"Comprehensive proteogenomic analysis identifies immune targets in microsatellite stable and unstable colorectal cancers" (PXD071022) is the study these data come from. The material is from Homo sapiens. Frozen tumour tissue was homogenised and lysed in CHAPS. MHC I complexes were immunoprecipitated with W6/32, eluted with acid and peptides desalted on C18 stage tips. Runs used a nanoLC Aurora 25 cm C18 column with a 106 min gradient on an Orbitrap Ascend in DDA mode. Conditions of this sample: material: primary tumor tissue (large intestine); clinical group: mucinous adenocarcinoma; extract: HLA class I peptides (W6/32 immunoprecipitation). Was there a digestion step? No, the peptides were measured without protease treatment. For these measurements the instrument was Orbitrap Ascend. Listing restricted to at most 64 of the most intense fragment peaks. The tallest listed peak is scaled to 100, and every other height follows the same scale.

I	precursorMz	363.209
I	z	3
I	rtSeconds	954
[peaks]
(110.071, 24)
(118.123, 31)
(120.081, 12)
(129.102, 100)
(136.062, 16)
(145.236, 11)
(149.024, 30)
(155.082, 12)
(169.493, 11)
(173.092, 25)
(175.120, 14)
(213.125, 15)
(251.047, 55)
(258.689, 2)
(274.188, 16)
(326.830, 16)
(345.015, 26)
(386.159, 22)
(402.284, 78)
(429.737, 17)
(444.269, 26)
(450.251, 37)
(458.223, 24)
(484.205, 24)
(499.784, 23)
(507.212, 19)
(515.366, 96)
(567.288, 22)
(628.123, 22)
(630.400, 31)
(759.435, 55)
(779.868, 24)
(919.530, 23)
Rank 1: AEKEDIKRV
Chance of being right: 0.99
Monoisotopic mass: 1086.6033 Da
Cleavages seen: 6 of 8
Source protein: Rho guanine nucleotide exchange factor 28 (ARHGEF28, Q8N1W1)
Position in protein: 315-323
Protein's organism: Homo sapiens
Residues whose order the peaks leave open: A1-E2, R8-V9
Annotation: 173.092 -> a2, 274.188 -> y2, 402.284 -> y3, 444.269 -> y7^2, 458.223 -> b4, 499.784 -> y8-H2O^2, 515.366 -> y4, 630.400 -> y5, 759.435 -> y6